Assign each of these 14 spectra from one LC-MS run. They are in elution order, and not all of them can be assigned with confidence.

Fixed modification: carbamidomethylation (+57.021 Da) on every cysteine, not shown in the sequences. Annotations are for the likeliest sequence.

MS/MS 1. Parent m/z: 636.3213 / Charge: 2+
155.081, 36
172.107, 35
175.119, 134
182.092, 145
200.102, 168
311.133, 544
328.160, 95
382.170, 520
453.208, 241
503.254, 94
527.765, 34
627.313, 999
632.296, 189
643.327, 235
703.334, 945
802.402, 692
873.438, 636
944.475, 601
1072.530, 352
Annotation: {"a2": 172.107, "y1": 175.119, "b2-H2O": 182.092, "b2": 200.102, "b3-NH3": 311.133, "b3": 328.160, "b4-NH3": 382.170, "b5-NH3": 453.208, "y4": 503.254, "y10-H2O++": 527.765, "precursor-H2O++": 627.313, "y5": 632.296, "y6": 703.334, "y7": 802.402, "y8": 873.438, "y9": 944.475, "y10": 1072.530}
Interpretation: QAQAAVAEQAQ[Deamidated]R (low); alternatively QAQAAVAEQ[Deamidated]AQR (low)
Neutral mass: 1270.628 Da

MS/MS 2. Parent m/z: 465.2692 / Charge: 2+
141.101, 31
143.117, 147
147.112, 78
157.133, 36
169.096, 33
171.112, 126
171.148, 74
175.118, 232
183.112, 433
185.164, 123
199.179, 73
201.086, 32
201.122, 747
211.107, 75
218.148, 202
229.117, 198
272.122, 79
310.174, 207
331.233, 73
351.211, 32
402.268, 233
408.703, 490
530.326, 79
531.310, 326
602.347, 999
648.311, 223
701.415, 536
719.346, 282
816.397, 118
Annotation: {"int. VA-CO": 143.117, "y1": 147.112, "int. VA": 171.112, "int. AQ[Deamidated]": 201.086, "a2": 201.122, "b2-H2O": 211.107, "y2": 218.148, "b2": 229.117, "int. AQ[Deamidated]A": 272.122, "b3-H2O": 310.174, "y3": 331.233, "y7++": 351.211, "y4": 402.268, "y5": 531.310, "y6": 602.347, "y7": 701.415}
Interpretation: EVVAQ[Deamidated]ALAK (high)
Matched intensity: 65%; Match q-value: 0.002; Neutral mass: 928.524 Da

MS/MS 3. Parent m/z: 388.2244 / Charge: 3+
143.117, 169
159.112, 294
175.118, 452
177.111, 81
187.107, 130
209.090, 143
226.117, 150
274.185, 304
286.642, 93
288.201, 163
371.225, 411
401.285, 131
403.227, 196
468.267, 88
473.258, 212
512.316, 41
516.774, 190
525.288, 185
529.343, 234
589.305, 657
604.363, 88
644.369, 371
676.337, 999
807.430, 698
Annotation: {"y1": 175.118, "y2": 288.201, "y3": 401.285, "y7++": 468.267, "y4-NH3": 512.316, "y8-NH3++": 516.774, "y8++": 525.288, "y4": 529.343, "y5": 644.369, "y6": 807.430}
Interpretation: INKYN[Deamidated]QLLR (fairly high)
Matched intensity: 39%; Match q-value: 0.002; Neutral mass: 1161.651 Da

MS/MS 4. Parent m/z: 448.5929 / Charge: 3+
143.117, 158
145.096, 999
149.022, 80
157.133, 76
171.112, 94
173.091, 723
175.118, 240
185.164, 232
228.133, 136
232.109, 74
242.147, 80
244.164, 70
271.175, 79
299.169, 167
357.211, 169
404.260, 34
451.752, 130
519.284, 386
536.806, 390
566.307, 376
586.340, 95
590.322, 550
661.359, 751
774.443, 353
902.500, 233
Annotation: {"int. AV-CO": 143.117, "a2": 145.096, "int. AV": 171.112, "b2": 173.091, "int. AVG": 228.133, "int. LGA": 242.147, "a3": 244.164, "int. GLGA": 299.169, "y3": 404.260, "y9++": 451.752, "y4": 519.284, "y11++": 536.806, "y12++": 586.340, "y5": 590.322, "y6": 661.359, "y7": 774.443, "y9": 902.500}
Interpretation: TAVGLGALAAN[Deamidated]RTK (high)
Matched intensity: 80%; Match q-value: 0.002; Neutral mass: 1342.757 Da

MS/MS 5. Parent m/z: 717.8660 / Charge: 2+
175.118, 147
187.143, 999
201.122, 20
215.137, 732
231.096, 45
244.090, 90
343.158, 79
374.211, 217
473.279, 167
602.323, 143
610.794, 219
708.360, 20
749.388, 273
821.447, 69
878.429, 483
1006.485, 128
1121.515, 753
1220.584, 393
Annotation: {"y1": 175.118, "a2": 187.143, "b2": 215.137, "int. DQ": 244.090, "int. VDQ": 343.158, "y3": 374.211, "y4": 473.279, "y5": 602.323, "y10++": 610.794, "y6": 749.388, "y7": 878.429, "y8": 1006.485, "y9": 1121.515, "y10": 1220.584}
Interpretation: TIVDQQ[Deamidated]FEVAQR (high)
Matched intensity: 97%; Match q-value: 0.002; Neutral mass: 1433.717 Da

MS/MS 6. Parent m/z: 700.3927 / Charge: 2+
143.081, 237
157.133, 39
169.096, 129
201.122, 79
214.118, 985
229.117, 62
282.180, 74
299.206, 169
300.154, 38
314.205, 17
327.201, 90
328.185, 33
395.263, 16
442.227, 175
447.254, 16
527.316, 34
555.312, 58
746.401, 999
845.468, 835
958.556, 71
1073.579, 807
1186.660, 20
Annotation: {"b2": 143.081, "y2-NH3": 201.122, "b3": 214.118, "int. LN[Deamidated]": 229.117, "a4": 299.206, "int. ALN[Deamidated]": 300.154, "b4": 327.201, "int. N[Deamidated]IV": 328.185, "b5": 442.227, "y5": 447.254, "a6": 527.316, "b6": 555.312, "y8": 746.401, "y9": 845.468, "y10": 958.556, "y11": 1073.579, "y12": 1186.660}
Interpretation: AAALN[Deamidated]IVPTTTGAAK (high)
Matched intensity: 94%; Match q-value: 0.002; Neutral mass: 1398.771 Da

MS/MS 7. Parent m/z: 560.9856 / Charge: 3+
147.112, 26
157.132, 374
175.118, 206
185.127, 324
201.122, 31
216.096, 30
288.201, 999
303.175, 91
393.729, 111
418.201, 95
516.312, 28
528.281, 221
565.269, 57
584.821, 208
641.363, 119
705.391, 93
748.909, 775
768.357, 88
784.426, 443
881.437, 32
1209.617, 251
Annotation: {"a2": 157.132, "y1": 175.118, "b2": 185.127, "int. ASG": 216.096, "y2": 288.201, "y6++": 393.729, "y9++": 528.281, "y10++": 584.821, "y11++": 641.363, "y13++": 705.391, "y14++": 748.909, "y15++": 784.426}
Interpretation: IASGALLGPDQRVN[Deamidated]LR (fairly high)
Matched intensity: 85%; Neutral mass: 1679.935 Da

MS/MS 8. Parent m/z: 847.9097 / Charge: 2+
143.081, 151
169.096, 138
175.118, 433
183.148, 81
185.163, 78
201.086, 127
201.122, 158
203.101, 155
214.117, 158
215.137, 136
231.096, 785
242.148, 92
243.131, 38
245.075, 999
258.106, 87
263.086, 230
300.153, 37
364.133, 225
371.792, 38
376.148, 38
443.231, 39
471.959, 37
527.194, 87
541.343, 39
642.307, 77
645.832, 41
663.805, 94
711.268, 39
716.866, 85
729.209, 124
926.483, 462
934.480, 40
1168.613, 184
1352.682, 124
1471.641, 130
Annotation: {"b2": 143.081, "int. AE": 201.086, "int. TE-CO": 203.101, "b3": 214.117, "int. EL-CO": 215.137, "int. TE": 231.096, "int. EL": 243.131, "y2-H2O": 245.075, "int. AEG": 258.106, "y2": 263.086, "int. GEL": 300.153, "y3": 364.133, "y4": 527.194, "b7": 642.307, "b14++": 716.866, "b10": 926.483, "b12": 1168.613}
Interpretation: AAAEGELKGVLEYTED (high)
Matched intensity: 70%; Neutral mass: 1693.805 Da

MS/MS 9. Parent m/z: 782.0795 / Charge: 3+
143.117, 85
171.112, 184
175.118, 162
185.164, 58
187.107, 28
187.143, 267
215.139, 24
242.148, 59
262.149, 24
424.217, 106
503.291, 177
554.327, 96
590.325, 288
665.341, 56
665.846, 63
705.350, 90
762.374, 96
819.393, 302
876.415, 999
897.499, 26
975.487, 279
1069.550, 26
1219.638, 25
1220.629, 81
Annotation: {"a2": 143.117, "b2": 171.112, "y1": 175.118, "int. SV": 187.107, "int. LT-CO": 187.143, "int. LT": 215.139, "b3": 242.148, "b5-NH3": 424.217, "y5": 503.291, "b6": 554.327, "y6": 590.325, "y7": 705.350, "y8": 762.374, "y9": 819.393, "y10": 876.415, "b9": 897.499, "y11": 975.487, "b11": 1069.550}
Interpretation: AVAQALTEIN[Deamidated]GISVVGGGDSASAVR isolated at M+1 (fairly high)
Matched intensity: 91%; Neutral mass: 2343.217 Da (M+1 peak)

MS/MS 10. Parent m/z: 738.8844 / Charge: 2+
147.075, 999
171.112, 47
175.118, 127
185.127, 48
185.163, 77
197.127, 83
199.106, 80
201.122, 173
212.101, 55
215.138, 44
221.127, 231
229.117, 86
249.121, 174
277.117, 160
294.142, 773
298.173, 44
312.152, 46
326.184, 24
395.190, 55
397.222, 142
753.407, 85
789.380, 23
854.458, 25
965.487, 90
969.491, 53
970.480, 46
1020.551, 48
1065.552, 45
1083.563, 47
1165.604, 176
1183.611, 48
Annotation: {"y1": 147.075, "int. PT-CO": 171.112, "b2": 197.127, "int. PT": 199.106, "int. SL": 201.122, "int. LT": 215.138, "int. TF-CO": 221.127, "int. DL": 229.117, "int. TF": 249.121, "y2-NH3": 277.117, "y2": 294.142, "b3": 298.173, "y3": 395.190, "b8": 753.407, "b9": 854.458, "b10": 969.491, "b12-H2O": 1165.604, "b12": 1183.611}
Interpretation: VPTPTGSLTDLTFQ (high)
Matched intensity: 80%; Neutral mass: 1475.754 Da

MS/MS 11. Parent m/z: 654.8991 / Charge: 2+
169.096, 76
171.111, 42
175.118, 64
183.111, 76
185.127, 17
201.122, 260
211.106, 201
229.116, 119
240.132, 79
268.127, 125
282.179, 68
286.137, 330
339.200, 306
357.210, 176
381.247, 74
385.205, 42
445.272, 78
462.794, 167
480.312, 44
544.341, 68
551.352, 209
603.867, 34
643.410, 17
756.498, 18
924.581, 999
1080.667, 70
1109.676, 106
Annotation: {"int. PA": 169.096, "int. VA": 171.111, "int. AI": 185.127, "a2": 201.122, "b2-H2O": 211.106, "b2": 229.116, "b3-H2O": 268.127, "int. PAI": 282.179, "b3": 286.137, "y3-NH3": 357.210, "int. VPAI": 381.247, "b4": 385.205, "y4": 445.272, "y9++": 462.794, "int. PAIVV": 480.312, "y5": 544.341, "int. PAIVVA": 551.352, "y6": 643.410, "y7": 756.498, "y9": 924.581, "y11": 1080.667}
Interpretation: Q[Deamidated]VGVPAIVVALNK (high)
Matched intensity: 83%; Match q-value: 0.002; Neutral mass: 1307.784 Da

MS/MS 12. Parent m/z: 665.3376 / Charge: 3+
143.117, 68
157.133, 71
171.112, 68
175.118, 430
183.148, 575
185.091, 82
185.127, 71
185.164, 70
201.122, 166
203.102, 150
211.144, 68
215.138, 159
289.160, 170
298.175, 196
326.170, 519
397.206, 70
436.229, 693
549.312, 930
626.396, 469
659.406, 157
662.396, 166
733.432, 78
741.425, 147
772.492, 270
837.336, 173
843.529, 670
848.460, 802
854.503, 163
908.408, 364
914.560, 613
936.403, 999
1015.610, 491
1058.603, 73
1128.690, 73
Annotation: {"int. AI-CO": 157.133, "y1": 175.118, "int. PI-CO": 183.148, "int. AI": 185.127, "int. PI": 211.144, "y3": 289.160, "int. PID": 326.170, "int. PIDA": 397.206, "y4": 436.229, "y5": 549.312, "y6": 662.396, "y7": 733.432, "b7": 837.336, "y8": 848.460, "a8": 908.408, "b8": 936.403, "y10": 1058.603}
Interpretation: DYERSEGVPIDAIIFGGR (high)
Matched intensity: 61%; Neutral mass: 1992.991 Da

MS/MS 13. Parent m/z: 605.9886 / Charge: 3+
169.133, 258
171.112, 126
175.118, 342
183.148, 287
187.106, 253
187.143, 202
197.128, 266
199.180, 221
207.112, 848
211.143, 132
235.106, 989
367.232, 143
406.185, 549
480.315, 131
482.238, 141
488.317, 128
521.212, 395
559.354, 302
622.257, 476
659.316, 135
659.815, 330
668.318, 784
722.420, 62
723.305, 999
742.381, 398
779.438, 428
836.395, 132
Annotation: {"int. PV-CO": 169.133, "b2": 171.112, "y1": 175.118, "int. LP-CO": 183.148, "int. PV": 197.128, "int. LP": 211.143, "int. GLPV": 367.232, "y3": 406.185, "b5": 480.315, "y4": 521.212, "b6-H2O": 559.354, "y5": 622.257, "y12-H2O++": 659.316, "y12-H2O++ iso1": 659.815, "y12++": 668.318, "y6": 723.305, "y7": 836.395}
Interpretation: LGLPVPPGFTITTDACR isolated at M+1 (high)
Matched intensity: 61%; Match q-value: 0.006; Neutral mass: 1814.944 Da (M+1 peak)

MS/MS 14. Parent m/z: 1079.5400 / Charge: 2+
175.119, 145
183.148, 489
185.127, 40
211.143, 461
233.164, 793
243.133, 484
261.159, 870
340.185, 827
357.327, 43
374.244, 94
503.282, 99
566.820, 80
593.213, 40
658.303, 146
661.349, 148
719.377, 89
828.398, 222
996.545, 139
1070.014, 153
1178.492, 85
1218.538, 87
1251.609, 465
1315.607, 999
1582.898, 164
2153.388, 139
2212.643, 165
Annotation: {"y1": 175.119, "int. PL-CO": 183.148, "int. PL": 211.143, "a2": 233.164, "int. IE": 243.133, "b2": 261.159, "int. IEP": 340.185, "b3": 374.244, "b4": 503.282, "y12++": 658.303, "precursor-H2O++": 1070.014, "y12": 1315.607}
Interpretation: FIIEPLEP[Oxidation]GFGYTLGNSMR isolated at M+1 (low); alternatively FIIEPLEPGFGYTLGNSM[Oxidation]R isolated at M+1 (low)
Neutral mass: 2157.065 Da (M+1 peak)

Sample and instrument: Sample details: organism: Homo sapiens; material: dental calculus (ancient). Digestion of the proteins employed trypsin. The mass spectrometer used for acquisition was Q Exactive HF.